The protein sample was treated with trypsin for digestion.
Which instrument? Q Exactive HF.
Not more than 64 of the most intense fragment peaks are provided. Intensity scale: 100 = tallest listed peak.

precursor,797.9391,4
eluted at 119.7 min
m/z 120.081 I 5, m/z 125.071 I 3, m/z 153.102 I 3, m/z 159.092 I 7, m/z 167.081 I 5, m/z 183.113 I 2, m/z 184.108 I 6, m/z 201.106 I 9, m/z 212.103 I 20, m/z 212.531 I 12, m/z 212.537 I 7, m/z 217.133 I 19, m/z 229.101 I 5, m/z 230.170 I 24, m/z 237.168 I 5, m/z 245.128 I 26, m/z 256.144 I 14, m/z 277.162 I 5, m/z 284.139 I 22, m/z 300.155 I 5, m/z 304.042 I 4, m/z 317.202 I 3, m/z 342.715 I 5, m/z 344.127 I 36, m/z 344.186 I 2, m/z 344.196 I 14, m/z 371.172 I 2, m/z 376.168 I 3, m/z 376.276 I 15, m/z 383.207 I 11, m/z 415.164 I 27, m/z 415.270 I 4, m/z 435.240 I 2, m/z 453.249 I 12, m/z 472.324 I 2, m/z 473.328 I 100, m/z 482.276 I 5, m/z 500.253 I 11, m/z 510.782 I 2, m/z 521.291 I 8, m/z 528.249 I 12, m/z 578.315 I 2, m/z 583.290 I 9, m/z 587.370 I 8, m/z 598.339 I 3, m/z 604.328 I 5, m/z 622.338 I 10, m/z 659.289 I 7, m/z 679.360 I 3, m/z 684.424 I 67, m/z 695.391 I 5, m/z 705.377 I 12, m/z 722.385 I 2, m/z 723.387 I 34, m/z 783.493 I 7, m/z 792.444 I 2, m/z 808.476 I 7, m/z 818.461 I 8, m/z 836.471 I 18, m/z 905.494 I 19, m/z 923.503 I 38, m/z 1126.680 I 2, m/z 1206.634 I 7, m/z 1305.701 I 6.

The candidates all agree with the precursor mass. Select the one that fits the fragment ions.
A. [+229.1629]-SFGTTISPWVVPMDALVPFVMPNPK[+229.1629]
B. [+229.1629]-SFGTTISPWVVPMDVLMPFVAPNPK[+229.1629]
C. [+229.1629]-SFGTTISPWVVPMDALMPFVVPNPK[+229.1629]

Best fit: C

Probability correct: 99%
Peak labels:
ion	m/z
y2+	473.328
y4+	684.424
b7+	923.503
internal PMD	344.127
b5+	723.387
internal PMDA	415.164
internal PF	245.128
intact tag	230.170
internal PW	284.139
internal PN	212.103
b7-H2O+	905.494
internal PF-CO	217.133
b6+	836.471
y1+	376.276
internal PFV	344.196
internal PW-CO	256.144
internal PMDAL	528.249
b5-H2O+	705.377
internal PWV	383.207
b4+	622.338
internal PM-CO	201.106
y3+	587.370
b6-H2O+	818.461
b3+	521.291
y5+	783.493
a6+	808.476
internal PMDALM	659.289
b9+	1206.634
imm(W)	159.092
internal PN-CO	184.108
b10+	1305.701
y2++	237.168
internal DAL	300.155
b4-H2O+	604.328
a5+	695.391
imm(F)	120.081
y4++	342.715
internal PWVV	482.276
internal PM	229.101
internal MPF	376.168
b1+	317.202
y8+	1126.680
internal SPW	371.172